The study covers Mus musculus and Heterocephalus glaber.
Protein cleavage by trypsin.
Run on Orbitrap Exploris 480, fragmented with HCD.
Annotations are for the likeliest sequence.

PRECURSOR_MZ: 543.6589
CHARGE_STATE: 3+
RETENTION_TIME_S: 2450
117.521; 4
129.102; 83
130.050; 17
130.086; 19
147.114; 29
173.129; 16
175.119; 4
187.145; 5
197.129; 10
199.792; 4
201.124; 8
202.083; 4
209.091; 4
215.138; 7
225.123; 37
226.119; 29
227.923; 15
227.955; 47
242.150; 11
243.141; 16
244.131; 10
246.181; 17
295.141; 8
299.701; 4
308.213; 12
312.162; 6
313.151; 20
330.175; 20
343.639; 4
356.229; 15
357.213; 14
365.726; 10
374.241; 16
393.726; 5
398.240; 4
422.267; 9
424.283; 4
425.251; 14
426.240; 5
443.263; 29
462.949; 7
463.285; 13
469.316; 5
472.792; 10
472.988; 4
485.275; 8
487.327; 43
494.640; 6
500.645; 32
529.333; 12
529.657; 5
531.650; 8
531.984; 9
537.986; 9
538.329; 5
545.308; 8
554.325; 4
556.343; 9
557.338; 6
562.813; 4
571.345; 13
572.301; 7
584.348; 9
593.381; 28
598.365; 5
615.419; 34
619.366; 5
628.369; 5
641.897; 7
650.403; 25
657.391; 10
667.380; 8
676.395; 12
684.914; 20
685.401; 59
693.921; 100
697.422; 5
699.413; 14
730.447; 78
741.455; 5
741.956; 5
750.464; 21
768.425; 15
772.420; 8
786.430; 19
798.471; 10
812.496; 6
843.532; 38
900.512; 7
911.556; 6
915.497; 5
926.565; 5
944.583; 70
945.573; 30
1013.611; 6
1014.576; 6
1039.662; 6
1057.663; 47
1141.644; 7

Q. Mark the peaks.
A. 147.114 is y(1), 246.181 is y(2), 374.241 is y(3), 487.327 is y(4), 615.419 is y(5), 308.213 is y(5)++, 730.447 is y(6), 365.726 is y(6)++, 843.532 is y(7), 422.267 is y(7)++, 944.583 is y(8), 472.792 is y(8)++, 1057.663 is y(9), 529.333 is y(9)++, 593.381 is y(10)++, 650.403 is y(11)++, 693.921 is y(12)++, 462.949 is y(12)+++, 750.464 is y(13)++, 500.645 is y(13)+++, 130.050 is b(1), 572.301 is b(5), 685.401 is b(6), 786.430 is b(7), 393.726 is b(7)++, 628.369 is b(11)++, 129.102 is y(1)-H2O, 130.086 is y(1)-NH3, 356.229 is y(3)-H2O, 357.213 is y(3)-NH3, 469.316 is y(4)-H2O, 299.701 is y(5)-NH3++, 926.565 is y(8)-H2O, 1039.662 is y(9)-H2O, 641.897 is y(11)-NH3++, 684.914 is y(12)-H2O++, 741.455 is y(13)-H2O++, 741.956 is y(13)-NH3++, 225.123 is b(2)-H2O, 667.380 is b(6)-H2O, 768.425 is b(7)-H2O, 562.813 is b(10)-H2O++, 619.366 is b(11)-H2O++, 215.138 is a(2), 657.391 is a(6), 537.986 is p-NH3+++, 173.129 is LS-CO internal, 201.124 is LS internal, 202.083 is SN internal, 242.150 is LQ internal, 244.131 is DK internal, 443.263 is LSNK internal, 485.275 is DKLQ internal

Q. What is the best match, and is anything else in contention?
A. [+42.0106]-SLSNKLTLDKLQVK [99%]